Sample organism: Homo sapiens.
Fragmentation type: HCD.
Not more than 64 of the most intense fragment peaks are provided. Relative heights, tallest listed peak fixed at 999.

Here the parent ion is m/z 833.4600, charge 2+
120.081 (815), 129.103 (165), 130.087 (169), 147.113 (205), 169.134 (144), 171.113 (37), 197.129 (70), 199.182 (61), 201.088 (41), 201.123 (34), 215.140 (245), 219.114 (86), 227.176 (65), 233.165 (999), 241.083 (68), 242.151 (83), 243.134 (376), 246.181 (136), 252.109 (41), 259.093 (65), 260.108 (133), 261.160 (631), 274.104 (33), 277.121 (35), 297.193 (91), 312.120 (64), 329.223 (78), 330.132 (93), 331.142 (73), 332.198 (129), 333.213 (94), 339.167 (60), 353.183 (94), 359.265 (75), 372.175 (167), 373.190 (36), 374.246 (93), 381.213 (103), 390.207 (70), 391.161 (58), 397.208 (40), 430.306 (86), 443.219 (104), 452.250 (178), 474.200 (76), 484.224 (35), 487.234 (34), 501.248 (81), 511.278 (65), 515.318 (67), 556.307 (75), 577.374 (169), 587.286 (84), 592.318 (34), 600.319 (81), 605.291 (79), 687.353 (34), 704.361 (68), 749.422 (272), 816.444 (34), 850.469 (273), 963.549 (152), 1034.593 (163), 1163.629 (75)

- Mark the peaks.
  {"y1 +K": 147.11, "y2 +V": 246.18, "y3 +L": 359.27, "y4 +A": 430.31, "y5 +F": 577.37, "y7 +GD": 749.42, "y8 +T": 850.47, "y9 +I": 963.55, "y10 +A": 1034.59, "y11 +E": 1163.63, "b2 +FI": 261.16, "b3 +L": 374.25, "b7": 816.44, "y1-H2O": 129.10, "y1-NH3": 130.09, "a2": 233.17, "int(IT-H2O)": 197.13, "int(IL-CO)": 199.18, "int(EA)": 201.09, "int(IT)": 215.14, "int(FA)": 219.11, "int(IL)": 227.18, "int(EE-H2O)": 241.08, "int(LE)": 243.13, "int(EE)": 259.09, "int(TGD)": 274.10, "int(EEA-H2O)": 312.12, "int(EEA)": 330.13, "int(FAL)": 332.20, "int(LEE)": 372.18, "int(GDFA)": 391.16, "immonium F": 120.08}

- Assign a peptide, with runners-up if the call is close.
  1) FILEEAITGDFALVK [99%]

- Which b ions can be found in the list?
  b2, b3 and b7.

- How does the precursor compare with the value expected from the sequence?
  Calculated m/z: 833.4585; error: +1.8 ppm.

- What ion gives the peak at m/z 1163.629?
  m/z 1163.629: y11, the last 11 residues (EAITGDFALVK), charge 1+.

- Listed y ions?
  y1, y2, y3, y4, y5, y7, y8, y9, y10 and y11.